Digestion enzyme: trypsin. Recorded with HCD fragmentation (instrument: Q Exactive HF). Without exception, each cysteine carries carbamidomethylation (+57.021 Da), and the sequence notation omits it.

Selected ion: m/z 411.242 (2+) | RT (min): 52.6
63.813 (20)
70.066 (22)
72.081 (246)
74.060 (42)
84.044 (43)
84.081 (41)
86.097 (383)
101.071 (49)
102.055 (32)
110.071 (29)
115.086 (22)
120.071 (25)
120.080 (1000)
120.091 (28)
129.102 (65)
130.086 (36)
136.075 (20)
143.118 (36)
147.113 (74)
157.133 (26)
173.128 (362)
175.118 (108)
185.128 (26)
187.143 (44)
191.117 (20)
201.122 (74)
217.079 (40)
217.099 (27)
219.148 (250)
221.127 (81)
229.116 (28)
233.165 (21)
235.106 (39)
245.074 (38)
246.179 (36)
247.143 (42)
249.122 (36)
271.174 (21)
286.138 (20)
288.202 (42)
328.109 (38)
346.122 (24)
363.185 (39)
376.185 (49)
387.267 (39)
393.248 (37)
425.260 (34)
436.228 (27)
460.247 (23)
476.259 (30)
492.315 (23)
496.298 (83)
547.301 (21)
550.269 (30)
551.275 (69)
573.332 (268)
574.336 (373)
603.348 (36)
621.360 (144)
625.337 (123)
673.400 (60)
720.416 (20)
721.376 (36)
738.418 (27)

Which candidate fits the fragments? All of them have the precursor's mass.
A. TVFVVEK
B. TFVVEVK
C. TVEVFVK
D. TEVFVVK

Candidate C.

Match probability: 95%
Fragment ions:
Imm-V	72.081
a(1)	74.060
Imm-E-H2O	84.044
Imm-K-NH3	84.081
Imm-E	102.055
Imm-F	120.080
y(1)-H2O	129.102
y(1)-NH3	130.086
y(1)	147.113
a(2)	173.128
b(2)	201.122
internal VF-CO	219.148
internal VE	229.116
y(2)	246.179
internal VF	247.143
internal EVF	376.185
y(3)	393.248
y(4)	492.315
y(5)-H2O	603.348
y(5)	621.360
y(6)	720.416